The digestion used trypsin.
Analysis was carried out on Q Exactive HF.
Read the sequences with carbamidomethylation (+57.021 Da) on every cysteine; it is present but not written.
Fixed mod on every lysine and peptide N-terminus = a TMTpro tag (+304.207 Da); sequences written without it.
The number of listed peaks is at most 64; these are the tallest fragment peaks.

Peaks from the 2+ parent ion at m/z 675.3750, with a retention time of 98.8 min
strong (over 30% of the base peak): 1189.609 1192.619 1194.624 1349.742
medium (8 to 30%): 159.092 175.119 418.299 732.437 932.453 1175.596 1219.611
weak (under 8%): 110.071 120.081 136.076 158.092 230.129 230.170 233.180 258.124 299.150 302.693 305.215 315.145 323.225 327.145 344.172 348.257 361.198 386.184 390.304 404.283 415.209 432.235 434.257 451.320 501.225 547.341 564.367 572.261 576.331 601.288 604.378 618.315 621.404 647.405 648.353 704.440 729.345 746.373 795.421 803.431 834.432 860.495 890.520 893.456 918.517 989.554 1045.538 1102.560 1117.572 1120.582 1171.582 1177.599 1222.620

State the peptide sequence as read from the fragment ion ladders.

Precursor m/z = 675.3750, charge = 2+, neutral mass = 1348.735 Da.

y series, C-terminal end first, starting from the mass of water plus a proton (19.018):
y1 175.119: +156.101 = R
y2 361.198: +186.079 = W
y3 432.235: +71.037 = A
y4 618.315: +186.080 = W
y5 746.373: +128.058 = Q
y6 932.453: +186.080 = W
MH+ minus the last y ion: 417.29 = L/I with the terminal +304.21

b ladder, starting at 1.007 for a proton, read from the N-terminus:
b1 418.299: +417.292 = L/I with the terminal +304.21
b2 604.378: +186.079 = W
b3 732.437: +128.059 = Q
b4 918.517: +186.080 = W
b5 989.554: +71.037 = A
MH+ minus water minus the last b ion: 342.18 = maybe R + W; order not shown

Result: LWQWAWR, 1348.737 Da (calculated). The steps do not tell L from I, so the letters chosen there are not shown by the ladders.

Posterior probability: 0.99
Fragment annotation:
- precursor+, 1349.742
- imm W, 159.092
- b3+, 732.437
- y1+, 175.119
- b1+, 418.299
- y6+, 932.453
- b5+, 989.554
- y2-NH3+, 344.172
- b4+, 918.517
- cleaved tag, 305.215
- b2+, 604.378
- y5+, 746.373
- y4+, 618.315
- a1+, 390.304
- a4+, 890.520
- y2+, 361.198
- y3+, 432.235
- y4-NH3+, 601.288
- y1-NH3+, 158.092
- WQWA internal, 572.261
- y5-NH3+, 729.345
- a3+, 704.440
- WQW internal, 501.225
- y3-NH3+, 415.209
- QWA internal, 386.184